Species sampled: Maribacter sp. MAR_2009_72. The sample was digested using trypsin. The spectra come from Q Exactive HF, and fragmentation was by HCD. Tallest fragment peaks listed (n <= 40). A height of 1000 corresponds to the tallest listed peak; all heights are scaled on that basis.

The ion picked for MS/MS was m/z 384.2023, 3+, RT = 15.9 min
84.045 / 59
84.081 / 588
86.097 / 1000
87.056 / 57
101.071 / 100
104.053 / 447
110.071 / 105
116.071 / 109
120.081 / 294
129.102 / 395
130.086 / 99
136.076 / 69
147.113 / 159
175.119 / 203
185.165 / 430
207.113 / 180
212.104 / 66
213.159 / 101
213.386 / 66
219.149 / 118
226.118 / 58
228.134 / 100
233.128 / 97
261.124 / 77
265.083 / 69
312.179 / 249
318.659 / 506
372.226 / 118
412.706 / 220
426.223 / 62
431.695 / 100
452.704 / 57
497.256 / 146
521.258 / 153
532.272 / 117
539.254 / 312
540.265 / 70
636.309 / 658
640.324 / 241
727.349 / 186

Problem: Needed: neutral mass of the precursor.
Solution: First m/z − 1.00728, then × 3: 1149.585 Da.

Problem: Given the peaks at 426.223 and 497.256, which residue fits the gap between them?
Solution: The residue mass of alanine (A) is 71.037, which matches the gap of 71.033.

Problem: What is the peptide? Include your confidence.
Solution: VINPSE(+14.02)ANHR (90%)

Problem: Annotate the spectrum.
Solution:
Imm-L/I 86.097
Imm-N 87.056
Imm-H 110.071
y1 175.119
a2 185.165
b2 213.159
y2 312.179
y7^2+ 412.706
y3 426.223
y4 497.256
y5 640.324
y6 727.349

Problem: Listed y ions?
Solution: y1, y2, y3, y4, y5, y6 and y7.

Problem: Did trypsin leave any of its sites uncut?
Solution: The peptide contains none.

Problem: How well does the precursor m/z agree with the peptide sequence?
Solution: Against the calculated m/z of 384.2036, the error is -3.5 ppm.